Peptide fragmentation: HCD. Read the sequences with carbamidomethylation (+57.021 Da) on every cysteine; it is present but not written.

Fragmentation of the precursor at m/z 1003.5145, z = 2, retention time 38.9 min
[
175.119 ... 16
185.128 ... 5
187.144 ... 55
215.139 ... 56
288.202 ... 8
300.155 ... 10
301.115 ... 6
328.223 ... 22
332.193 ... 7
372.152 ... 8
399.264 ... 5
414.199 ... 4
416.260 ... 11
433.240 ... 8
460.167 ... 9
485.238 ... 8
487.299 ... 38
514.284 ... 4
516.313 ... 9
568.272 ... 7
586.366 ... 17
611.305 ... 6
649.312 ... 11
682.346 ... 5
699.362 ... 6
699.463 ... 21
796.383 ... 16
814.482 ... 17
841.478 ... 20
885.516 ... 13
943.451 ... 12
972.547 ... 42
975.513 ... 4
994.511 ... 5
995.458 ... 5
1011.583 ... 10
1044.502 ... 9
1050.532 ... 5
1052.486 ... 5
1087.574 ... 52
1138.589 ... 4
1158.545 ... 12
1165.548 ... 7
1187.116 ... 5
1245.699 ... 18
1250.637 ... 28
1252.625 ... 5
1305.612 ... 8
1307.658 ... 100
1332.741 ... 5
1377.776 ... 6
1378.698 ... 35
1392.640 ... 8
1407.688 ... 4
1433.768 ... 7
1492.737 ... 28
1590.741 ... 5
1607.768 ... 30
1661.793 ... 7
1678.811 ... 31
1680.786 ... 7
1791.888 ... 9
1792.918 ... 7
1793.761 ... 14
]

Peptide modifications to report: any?
None.

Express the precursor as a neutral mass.
Evaluating 2 × (m/z − 1.00728) gives 2005.014 Da.

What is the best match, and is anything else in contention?
TIIADNAGYDSADLVAQLR (almost certain)

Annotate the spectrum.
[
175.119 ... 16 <y(1)>
185.128 ... 5 <internal-IA>
187.144 ... 55 <a(2)>
215.139 ... 56 <b(2)>
288.202 ... 8 <y(2)>
300.155 ... 10 <internal-IAD>
301.115 ... 6 <internal-ADN>
328.223 ... 22 <b(3)>
332.193 ... 7 <?>
372.152 ... 8 <internal-ADNA>
399.264 ... 5 <b(4)>
414.199 ... 4 <internal-IADN>
416.260 ... 11 <y(3)>
433.240 ... 8 <?>
460.167 ... 9 <?>
485.238 ... 8 <?>
487.299 ... 38 <y(4)>
514.284 ... 4 <b(5)>
516.313 ... 9 <?>
568.272 ... 7 <?>
586.366 ... 17 <y(5)>
611.305 ... 6 <b(6)-NH3>
649.312 ... 11 <?>
682.346 ... 5 <b(7)-NH3>
699.362 ... 6 <b(7)>
699.463 ... 21 <?>
796.383 ... 16 <?>
814.482 ... 17 <y(7)>
841.478 ... 20 <?>
885.516 ... 13 <y(8)>
943.451 ... 12 <?>
972.547 ... 42 <y(9)>
975.513 ... 4 <?>
994.511 ... 5 <precursor-H2O++>
995.458 ... 5 <?>
1011.583 ... 10 <?>
1044.502 ... 9 <?>
1050.532 ... 5 <?>
1052.486 ... 5 <?>
1087.574 ... 52 <y(10)>
1138.589 ... 4 <?>
1158.545 ... 12 <?>
1165.548 ... 7 <?>
1187.116 ... 5 <?>
1245.699 ... 18 <?>
1250.637 ... 28 <y(11)>
1252.625 ... 5 <?>
1305.612 ... 8 <?>
1307.658 ... 100 <y(12)>
1332.741 ... 5 <?>
1377.776 ... 6 <?>
1378.698 ... 35 <y(13)>
1392.640 ... 8 <?>
1407.688 ... 4 <?>
1433.768 ... 7 <?>
1492.737 ... 28 <y(14)>
1590.741 ... 5 <?>
1607.768 ... 30 <y(15)>
1661.793 ... 7 <?>
1678.811 ... 31 <y(16)>
1680.786 ... 7 <?>
1791.888 ... 9 <y(17)>
1792.918 ... 7 <?>
1793.761 ... 14 <?>
]